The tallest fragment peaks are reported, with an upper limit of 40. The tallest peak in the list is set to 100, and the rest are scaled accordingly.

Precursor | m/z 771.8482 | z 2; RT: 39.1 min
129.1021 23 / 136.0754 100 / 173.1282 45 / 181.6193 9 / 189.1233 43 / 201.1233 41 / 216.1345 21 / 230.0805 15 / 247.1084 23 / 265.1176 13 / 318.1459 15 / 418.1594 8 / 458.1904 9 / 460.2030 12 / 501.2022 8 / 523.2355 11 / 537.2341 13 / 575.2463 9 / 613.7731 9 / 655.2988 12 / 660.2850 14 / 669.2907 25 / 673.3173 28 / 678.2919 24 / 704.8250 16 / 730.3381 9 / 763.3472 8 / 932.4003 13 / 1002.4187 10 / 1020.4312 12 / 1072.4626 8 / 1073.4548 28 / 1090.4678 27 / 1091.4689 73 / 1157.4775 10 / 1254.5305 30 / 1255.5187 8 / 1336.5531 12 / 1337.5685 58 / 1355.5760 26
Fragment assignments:
mz,ion
189.1233,y2 +VA
216.1345,b2 +SK
460.2030,b4 +ED
673.3173,b7 +GGV
730.3381,b8 +G
932.4003,b10 +SD
1090.4678,b12 +SA
458.1904,b10-NH3(2+)
1072.4626,b12-H2O
173.1282,int. TV-CO
201.1233,int. TV
247.1084,int. YT-H2O
265.1176,int. YT
136.0754,immonium Y
First choice: SKEDGGVGSDSAYTVA
Certainty: high
Runners-up: none found
Formula: C63H99N17O28; Calculated mass: 1541.6845 Da; Precursor mass error: -1.7 ppm; Cleavages seen: 7 of 15; Protein match: (thale cress) hypothetical protein (AXX17_At1g17890, A0A178W6J0); Location: 194-209; Taxon: Arabidopsis thaliana; Specificity: one end was not made by the enzyme; Residues the ladder does not order: S1-K2, E3-D4, G5-V7, S9-D10, S11-A12, Y13-T14, V15-A16

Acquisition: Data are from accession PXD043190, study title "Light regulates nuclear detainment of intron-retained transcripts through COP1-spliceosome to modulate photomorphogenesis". Source organism: Arabidopsis thaliana. Experimental condition: genotype: DCS1 overexpression (YFP tag); treatment: immunoprecipitation bait DCS1 (YFP tag). The digesting enzyme was trypsin. Peptides were fragmented with HCD and the spectra were recorded on Orbitrap Fusion.